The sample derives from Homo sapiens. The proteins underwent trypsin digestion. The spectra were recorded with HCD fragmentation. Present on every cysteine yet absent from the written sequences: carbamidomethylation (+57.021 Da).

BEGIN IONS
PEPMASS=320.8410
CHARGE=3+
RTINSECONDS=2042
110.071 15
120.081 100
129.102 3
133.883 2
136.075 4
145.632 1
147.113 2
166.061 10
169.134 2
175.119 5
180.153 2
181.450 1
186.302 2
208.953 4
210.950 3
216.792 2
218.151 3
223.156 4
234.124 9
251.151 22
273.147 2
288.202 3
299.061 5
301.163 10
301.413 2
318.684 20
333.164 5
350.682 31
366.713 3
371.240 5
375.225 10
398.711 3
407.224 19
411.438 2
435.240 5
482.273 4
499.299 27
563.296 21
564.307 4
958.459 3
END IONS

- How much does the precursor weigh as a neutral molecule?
  A neutral mass of 959.501 Da follows from (m/z − 1.00728) × 3.

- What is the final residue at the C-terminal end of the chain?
  Arginine [R].

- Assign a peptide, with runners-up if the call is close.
  FLHQM(ox)IR - 0.99

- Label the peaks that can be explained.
  110.071 (imm(H)), 120.081 (imm(F)), 175.119 (y1), 223.156 (int. LH-CO), 234.124 (y5^3+), 251.151 (int. LH), 288.202 (y2), 318.684 (y5-CH4SO^2+), 350.682 (y5^2+), 371.240 (y3-CH4SO), 375.225 (y6-CH4SO^2+), 398.711 (y6-NH3^2+), 407.224 (y6^2+), 435.240 (y3), 499.299 (y4-CH4SO), 563.296 (y4)